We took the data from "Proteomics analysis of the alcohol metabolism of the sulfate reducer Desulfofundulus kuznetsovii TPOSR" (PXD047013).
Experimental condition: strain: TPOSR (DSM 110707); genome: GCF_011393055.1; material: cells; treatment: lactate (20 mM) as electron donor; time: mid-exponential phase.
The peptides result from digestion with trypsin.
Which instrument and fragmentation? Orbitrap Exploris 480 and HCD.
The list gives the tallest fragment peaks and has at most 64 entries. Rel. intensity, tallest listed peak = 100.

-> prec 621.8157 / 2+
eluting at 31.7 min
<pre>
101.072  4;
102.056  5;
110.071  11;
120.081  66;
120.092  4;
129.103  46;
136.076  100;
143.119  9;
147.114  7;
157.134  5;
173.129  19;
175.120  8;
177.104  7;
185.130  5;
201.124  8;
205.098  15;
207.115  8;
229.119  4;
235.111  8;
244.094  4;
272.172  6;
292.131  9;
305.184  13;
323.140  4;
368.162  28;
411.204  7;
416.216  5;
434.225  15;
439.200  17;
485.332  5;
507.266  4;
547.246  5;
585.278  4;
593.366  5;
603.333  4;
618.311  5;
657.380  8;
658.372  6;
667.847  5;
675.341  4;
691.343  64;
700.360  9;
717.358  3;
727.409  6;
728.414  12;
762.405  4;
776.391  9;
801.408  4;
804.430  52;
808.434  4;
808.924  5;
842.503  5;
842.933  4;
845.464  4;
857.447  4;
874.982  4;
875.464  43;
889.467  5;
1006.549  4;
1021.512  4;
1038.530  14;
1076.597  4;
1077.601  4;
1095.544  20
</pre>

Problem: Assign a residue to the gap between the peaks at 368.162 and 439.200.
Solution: Observed difference: 71.038. Matching residue: alanine (A). Residue mass: 71.037.

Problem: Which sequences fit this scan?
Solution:
  FGYAIAWEGTK | high, 99%

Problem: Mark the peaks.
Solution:
ion	m/z
y_1	147.11
y_3	305.18
y_4	434.23
y_6	691.34
y_7	804.43
y_8	875.46
y_9	1038.53
y_10	1095.54
b_2	205.10
b_3	368.16
b_4	439.20
y_1-H2O	129.10
y_4-H2O	416.22
y_8-H2O	857.45
y_9-NH3	1021.51
a_2	177.10
a_4	411.20
int(AI-CO)	157.13
int(AI)	185.13
int(GYA)	292.13
Imm-E	102.06
Imm-F	120.08
Imm-Y	136.08